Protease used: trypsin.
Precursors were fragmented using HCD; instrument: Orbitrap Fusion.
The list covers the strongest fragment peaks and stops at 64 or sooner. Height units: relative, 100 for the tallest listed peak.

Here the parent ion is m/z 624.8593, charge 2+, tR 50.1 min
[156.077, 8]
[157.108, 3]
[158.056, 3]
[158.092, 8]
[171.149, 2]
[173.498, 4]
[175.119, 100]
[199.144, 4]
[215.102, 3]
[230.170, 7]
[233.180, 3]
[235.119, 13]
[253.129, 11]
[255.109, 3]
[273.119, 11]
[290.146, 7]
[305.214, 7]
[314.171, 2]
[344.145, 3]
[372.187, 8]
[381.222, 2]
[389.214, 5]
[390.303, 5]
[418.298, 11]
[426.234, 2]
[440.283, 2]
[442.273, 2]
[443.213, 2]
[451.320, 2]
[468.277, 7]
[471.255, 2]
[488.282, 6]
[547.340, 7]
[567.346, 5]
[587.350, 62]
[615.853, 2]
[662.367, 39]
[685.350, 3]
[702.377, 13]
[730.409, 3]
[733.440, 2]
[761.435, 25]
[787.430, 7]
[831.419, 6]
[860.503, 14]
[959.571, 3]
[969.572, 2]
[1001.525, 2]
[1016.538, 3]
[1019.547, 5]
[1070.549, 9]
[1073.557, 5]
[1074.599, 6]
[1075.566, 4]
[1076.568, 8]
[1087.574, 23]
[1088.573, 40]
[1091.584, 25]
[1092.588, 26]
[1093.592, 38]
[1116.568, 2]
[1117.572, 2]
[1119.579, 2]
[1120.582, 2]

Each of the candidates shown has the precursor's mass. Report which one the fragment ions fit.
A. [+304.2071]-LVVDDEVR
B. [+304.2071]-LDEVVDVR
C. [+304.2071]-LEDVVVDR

The answer is [+304.2071]-LEDVVVDR, option C.

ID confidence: 0.99
Ion assignments:
157.11  y1-H2O
158.09  y1-NH3
171.15  int(VV-CO)
175.12  y1
199.14  int(VV)
215.10  int(DV)
273.12  y2-NH3
290.15  y2
305.21  tag ion
314.17  int(DVV)
344.15  int(EDV)
372.19  y3-NH3
389.21  y3
390.30  a1
418.30  b1
443.21  int(EDVV)
471.26  y4-NH3
488.28  y4
547.34  b2
587.35  y5
615.85  precursor-H2O²⁺
662.37  b3
685.35  y6-NH3
702.38  y6
733.44  a4
761.44  b4
831.42  y7
860.50  b5
959.57  b6
1074.60  b7